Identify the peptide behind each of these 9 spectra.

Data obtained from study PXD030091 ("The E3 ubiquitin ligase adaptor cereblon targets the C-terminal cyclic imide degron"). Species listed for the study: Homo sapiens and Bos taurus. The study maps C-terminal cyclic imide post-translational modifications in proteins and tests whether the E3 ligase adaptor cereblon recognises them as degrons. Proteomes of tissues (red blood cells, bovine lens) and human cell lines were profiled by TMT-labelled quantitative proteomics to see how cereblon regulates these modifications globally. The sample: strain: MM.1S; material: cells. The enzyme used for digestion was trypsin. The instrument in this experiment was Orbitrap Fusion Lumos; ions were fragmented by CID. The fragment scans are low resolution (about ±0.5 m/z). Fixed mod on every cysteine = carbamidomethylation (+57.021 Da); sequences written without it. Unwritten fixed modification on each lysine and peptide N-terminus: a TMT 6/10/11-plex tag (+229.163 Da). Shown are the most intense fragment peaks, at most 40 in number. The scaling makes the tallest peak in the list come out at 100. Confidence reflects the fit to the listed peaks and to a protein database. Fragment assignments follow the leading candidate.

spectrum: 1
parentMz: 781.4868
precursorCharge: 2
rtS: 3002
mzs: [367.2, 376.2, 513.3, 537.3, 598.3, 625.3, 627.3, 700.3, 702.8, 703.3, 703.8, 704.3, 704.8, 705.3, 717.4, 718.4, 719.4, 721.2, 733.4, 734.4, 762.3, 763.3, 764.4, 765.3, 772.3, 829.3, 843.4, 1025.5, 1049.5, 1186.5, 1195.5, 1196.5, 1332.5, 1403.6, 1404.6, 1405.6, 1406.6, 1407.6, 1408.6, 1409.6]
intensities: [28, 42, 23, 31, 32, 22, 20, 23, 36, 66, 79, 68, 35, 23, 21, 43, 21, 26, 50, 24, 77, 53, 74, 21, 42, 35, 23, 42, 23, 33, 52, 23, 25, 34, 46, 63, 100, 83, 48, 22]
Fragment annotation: 367.2 b1+, 376.2 y1+, 513.3 y4++, 537.3 b3+, 598.3 y6++, 700.3 b4+, 733.4 y2+, 734.4 y2+ 13C, 772.3 prec-H2O++, 829.3 b5+, 1025.5 y4+, 1186.5 b6+, 1195.5 y6+, 1196.5 y6+ 13C
Proposed peptide: HGLYEKK
Probability correct: 0.95
Lower-ranked matches: none close
Mods: only the fixed ones; Chemical formula: C64[13C]12H123N14[15N]3O17; Calculated monoisotopic mass: 1560.9596 Da; Precursor error: -0.4 ppm; Intensity explained: 29%; Order not fixed by the main ion series: G2-L3

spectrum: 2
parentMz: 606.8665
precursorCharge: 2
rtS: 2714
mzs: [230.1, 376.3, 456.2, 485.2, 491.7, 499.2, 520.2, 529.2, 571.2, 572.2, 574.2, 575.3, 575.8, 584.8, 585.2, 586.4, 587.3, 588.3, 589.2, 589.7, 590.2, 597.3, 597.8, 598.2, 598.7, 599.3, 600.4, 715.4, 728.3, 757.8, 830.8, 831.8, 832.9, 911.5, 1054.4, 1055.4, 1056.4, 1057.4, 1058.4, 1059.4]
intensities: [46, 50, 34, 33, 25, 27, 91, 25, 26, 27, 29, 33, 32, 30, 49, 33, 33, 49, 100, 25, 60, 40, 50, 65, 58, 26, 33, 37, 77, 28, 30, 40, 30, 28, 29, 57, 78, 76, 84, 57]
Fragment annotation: 456.2 y4+, 499.2 b2+, 585.2 y5+, 598.2 prec-H2O++, 600.4 a3+
Proposed peptide: LREEAPLR
Probability correct: 0.95
Lower-ranked matches: none close
Mods: only the fixed ones; Chemical formula: C50[13C]4H94N15[15N]O15; Calculated monoisotopic mass: 1211.7189 Da; Precursor error: -0.4 ppm; Intensity explained: 12%; Organism: Bos taurus; Order not fixed by the main ion series: L1-R2, A5-R8

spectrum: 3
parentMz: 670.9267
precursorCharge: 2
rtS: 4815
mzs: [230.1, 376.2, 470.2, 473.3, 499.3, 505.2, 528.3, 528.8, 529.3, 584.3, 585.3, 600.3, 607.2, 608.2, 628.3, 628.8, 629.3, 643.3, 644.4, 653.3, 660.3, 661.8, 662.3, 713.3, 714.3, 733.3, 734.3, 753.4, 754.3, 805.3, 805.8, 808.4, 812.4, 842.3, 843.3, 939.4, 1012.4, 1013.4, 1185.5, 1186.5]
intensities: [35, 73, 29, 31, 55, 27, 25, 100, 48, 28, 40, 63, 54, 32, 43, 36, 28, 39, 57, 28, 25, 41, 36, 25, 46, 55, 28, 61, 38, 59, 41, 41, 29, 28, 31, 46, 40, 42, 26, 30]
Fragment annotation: 499.3 b3+, 529.3 y5+, 600.3 y6+, 628.3 b4+, 661.8 prec-H2O++, 713.3 y7+, 812.4 b6+, 842.3 y8+, 1012.4 y10+
Proposed peptide: VAVELALLGAR
Probability correct: 0.99
Lower-ranked matches: none close
Mods: only the fixed ones; Chemical formula: C58[13C]4H110N15[15N]O16; Calculated monoisotopic mass: 1339.8390 Da; Precursor error: -0.1 ppm; Intensity explained: 23%; Organism: Homo sapiens; Order not fixed by the main ion series: A2-V3, L7-R11

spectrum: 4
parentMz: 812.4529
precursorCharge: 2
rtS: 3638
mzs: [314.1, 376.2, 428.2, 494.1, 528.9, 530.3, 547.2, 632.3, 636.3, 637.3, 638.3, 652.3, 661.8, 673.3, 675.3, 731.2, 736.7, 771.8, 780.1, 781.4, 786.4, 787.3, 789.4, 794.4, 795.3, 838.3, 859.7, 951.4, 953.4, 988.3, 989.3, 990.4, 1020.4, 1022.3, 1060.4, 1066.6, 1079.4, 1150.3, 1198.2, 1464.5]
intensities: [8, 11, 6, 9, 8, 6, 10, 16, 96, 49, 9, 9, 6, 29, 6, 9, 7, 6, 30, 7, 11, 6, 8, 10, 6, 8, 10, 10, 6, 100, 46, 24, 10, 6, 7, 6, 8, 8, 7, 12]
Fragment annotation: 376.2 y1+, 428.2 b2-NH3+, 530.3 a3+, 636.3 y3+, 637.3 y3+ 13C, 673.3 b4+, 786.4 b5+, 787.3 b5+ 13C, 838.3 y5+, 951.4 y6+, 988.3 b7+, 989.3 b7+ 13C, 1066.6 y7+
Proposed peptide: SQLDISDPYK
Probability correct: 0.99
Lower-ranked matches: none close
Mods: only the fixed ones; Chemical formula: C67[13C]8H120N14[15N]2O23; Calculated monoisotopic mass: 1622.8921 Da; Precursor error: -0.5 ppm; Intensity explained: 60%; Order not fixed by the main ion series: S1-L3, S6-D7, P8-Y9

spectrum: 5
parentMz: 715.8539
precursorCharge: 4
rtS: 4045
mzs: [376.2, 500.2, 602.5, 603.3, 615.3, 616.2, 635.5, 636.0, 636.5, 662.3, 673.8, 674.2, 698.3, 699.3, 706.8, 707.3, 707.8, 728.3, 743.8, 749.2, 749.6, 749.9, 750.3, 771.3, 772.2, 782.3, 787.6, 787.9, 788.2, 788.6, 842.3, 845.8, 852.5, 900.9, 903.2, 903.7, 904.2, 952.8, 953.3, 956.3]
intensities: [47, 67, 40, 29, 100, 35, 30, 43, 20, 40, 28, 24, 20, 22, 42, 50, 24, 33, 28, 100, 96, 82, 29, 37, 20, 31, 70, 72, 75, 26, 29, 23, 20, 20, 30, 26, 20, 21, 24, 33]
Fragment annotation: 500.2 y4+, 615.3 y5+, 616.2 y5+ 13C, 673.8 b16+++, 728.3 y6+, 743.8 b11++, 749.6 b18+++, 771.3 b5-H2O+, 787.9 b19+++, 842.3 y7+, 845.8 b13++, 903.2 b14++, 953.3 b15++, 956.3 y8+
Proposed peptide: HVSHVGWDPQNGFDVNNLDPDLR
Probability correct: 0.90
Lower-ranked matches: none close
Mods: only the fixed ones; Chemical formula: C123[13C]4H187N36[15N]O39; Calculated monoisotopic mass: 2859.3891 Da; Precursor error: -0.9 ppm; Intensity explained: 39%; Order not fixed by the main ion series: H1-N11, G12-F13, P20-R23

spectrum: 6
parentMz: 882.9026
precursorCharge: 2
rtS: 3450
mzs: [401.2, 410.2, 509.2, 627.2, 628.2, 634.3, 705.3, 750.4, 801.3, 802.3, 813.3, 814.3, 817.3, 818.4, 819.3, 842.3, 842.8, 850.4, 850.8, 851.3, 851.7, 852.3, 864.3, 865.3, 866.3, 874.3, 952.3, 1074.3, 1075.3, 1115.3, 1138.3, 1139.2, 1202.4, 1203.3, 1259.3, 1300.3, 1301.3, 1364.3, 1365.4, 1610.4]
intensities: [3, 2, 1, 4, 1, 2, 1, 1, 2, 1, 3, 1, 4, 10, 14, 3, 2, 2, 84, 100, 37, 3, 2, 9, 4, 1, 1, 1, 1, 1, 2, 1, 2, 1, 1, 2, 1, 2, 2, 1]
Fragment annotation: 401.2 b2+, 627.2 b4+, 628.2 b4+ 13C, 813.3 b5+, 814.3 b5+ 13C, 1138.3 y10+, 1139.2 y10+ 13C, 1364.3 y12+, 1365.4 y12+ 13C
Proposed peptide: GNPEWACASGPM(ox)SR
Probability correct: 0.90
Lower-ranked matches: none close
Mods: oxidation on M12; Chemical formula: C70[13C]4H114N21[15N]O24S2; Calculated monoisotopic mass: 1763.7922 Da; Precursor error: -0.9 ppm; Intensity explained: 6%; Organism: Homo sapiens; Order not fixed by the main ion series: G1-N2, P3-E4, A6-R14

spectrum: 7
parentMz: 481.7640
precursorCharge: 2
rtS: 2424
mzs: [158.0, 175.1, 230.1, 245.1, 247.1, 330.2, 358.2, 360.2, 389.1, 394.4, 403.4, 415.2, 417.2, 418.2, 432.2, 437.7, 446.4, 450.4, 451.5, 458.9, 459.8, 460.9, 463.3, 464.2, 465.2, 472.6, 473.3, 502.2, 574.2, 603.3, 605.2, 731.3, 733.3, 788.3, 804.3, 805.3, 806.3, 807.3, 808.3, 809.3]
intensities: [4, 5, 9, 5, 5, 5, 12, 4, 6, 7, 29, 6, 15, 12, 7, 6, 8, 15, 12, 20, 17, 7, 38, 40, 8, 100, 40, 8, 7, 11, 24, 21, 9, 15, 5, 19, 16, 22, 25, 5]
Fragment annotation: 158.0 y1-NH3+, 175.1 y1+, 330.2 a1+, 358.2 b1+, 360.2 y3+, 415.2 b2+, 472.6 prec-H2O++, 502.2 b3+, 603.3 b4+, 605.2 y6+, 731.3 b5+, 788.3 b6+
Proposed peptide: QGSTQGR
Probability correct: 0.98
Lower-ranked matches: none close
Mods: only the fixed ones; Chemical formula: C35[13C]4H68N13[15N]O14; Calculated monoisotopic mass: 961.5144 Da; Precursor error: -1.0 ppm; Intensity explained: 35%; Order not fixed by the main ion series: none

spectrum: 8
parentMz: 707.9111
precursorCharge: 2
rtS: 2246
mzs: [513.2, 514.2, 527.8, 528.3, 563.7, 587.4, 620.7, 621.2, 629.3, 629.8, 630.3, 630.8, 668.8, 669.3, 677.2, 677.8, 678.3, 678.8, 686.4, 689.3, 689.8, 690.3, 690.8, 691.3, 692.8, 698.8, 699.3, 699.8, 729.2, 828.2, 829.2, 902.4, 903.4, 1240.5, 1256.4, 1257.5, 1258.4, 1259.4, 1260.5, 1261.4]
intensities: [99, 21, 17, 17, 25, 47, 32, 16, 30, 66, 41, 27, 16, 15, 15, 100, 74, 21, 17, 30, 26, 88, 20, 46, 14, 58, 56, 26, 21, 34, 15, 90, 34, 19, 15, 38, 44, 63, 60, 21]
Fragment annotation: 513.2 y5+, 514.2 y5+ 13C, 563.7 b6++, 587.4 b1+, 620.7 b8++, 669.3 b2-NH3+, 686.4 b2+, 698.8 prec-H2O++, 729.2 y7+, 828.2 y8+, 829.2 y8+ 13C, 902.4 b4+, 903.4 b4+ 13C, 1240.5 b8+
Proposed peptide: KVSEHSGGR
Probability correct: 0.95
Lower-ranked matches: none close
Mods: only the fixed ones; Chemical formula: C54[13C]8H105N17[15N]2O18; Calculated monoisotopic mass: 1413.8094 Da; Precursor error: -1.2 ppm; Intensity explained: 35%; Organism: Homo sapiens; Order not fixed by the main ion series: S3-E4, H5-S6

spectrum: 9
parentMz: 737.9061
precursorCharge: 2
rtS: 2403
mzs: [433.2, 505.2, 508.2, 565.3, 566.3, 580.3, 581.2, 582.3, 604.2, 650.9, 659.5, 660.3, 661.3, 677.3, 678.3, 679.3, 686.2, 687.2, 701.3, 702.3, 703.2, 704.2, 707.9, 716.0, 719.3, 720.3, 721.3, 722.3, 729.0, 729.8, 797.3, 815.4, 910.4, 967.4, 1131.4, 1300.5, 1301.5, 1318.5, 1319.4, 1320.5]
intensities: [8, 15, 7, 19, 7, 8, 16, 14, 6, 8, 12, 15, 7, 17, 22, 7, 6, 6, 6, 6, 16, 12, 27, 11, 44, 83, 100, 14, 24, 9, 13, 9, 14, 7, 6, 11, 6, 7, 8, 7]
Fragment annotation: 508.2 y4+, 565.3 y5+, 650.9 b10++, 660.3 b4+, 678.3 y6+, 679.3 y6+ 13C, 729.0 prec-H2O++, 797.3 b5+, 815.4 y7+, 910.4 b6+, 967.4 b7+, 1131.4 y10+, 1300.5 b10+, 1301.5 b10+ 13C
Proposed peptide: NSTQHLGPVHR
Probability correct: 0.99
Lower-ranked matches: none close
Mods: only the fixed ones; Chemical formula: C60[13C]4H104N21[15N]O18; Calculated monoisotopic mass: 1473.8003 Da; Precursor error: -1.8 ppm; Intensity explained: 26%; Order not fixed by the main ion series: S2-Q4, P8-H10